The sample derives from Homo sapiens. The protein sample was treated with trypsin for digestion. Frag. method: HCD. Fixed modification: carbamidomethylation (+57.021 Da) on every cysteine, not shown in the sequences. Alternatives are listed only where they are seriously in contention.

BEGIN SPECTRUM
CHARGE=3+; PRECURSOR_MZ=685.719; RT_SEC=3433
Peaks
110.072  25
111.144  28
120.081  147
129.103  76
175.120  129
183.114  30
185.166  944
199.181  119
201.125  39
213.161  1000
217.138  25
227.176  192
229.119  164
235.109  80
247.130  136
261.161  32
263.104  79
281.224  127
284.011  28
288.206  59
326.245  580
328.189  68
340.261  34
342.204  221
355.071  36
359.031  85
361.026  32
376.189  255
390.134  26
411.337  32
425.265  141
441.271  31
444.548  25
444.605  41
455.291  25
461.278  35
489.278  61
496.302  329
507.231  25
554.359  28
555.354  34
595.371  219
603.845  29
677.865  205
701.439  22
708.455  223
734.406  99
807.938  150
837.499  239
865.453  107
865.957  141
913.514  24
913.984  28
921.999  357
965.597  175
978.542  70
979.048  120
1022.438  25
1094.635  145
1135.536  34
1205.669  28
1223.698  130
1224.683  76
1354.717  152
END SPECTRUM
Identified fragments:
  175.120 y1
  288.206 y2
  425.265 y3
  496.302 y4
  595.371 y5
  708.455 y6
  837.499 y7
  965.597 y8
  1094.635 y9
  1354.717 y11
  677.865 y11²⁺
  734.406 y12²⁺
  807.938 y13²⁺
  865.453 y14²⁺
  921.999 y15²⁺
  978.542 y16²⁺
  213.161 b2
  326.245 b3
  441.271 b4
  1205.669 y10-H2O
  185.166 a2
  199.181 int LL-CO
  201.125 int LD-CO
  227.176 int LL
  229.119 int LD
  235.109 int DF-CO
  261.161 int FL
  263.104 int DF
  342.204 int LLD
  376.189 int LDF
  390.134 int MEE
  507.231 int DFLM
  110.072 imm. H
  120.081 imm. F
  865.957 y14²⁺ M+1
  979.048 y16²⁺ M+1
Top hit: VLLDFLMEEKELVAHLR
How sure: 0.99
Mods: none
Elemental formula: C94H155N23O26S
Calculated monoisotopic mass: 2054.1234 Da
Share of listed intensity explained: 84%
Bonds covered: 15 of 16
Protein: Gamma-tubulin complex component 2 (TUBGCP2, Q9BSJ2)
Residues: 498-514
Species: Homo sapiens
Precursor neutral mass: 2054.135 Da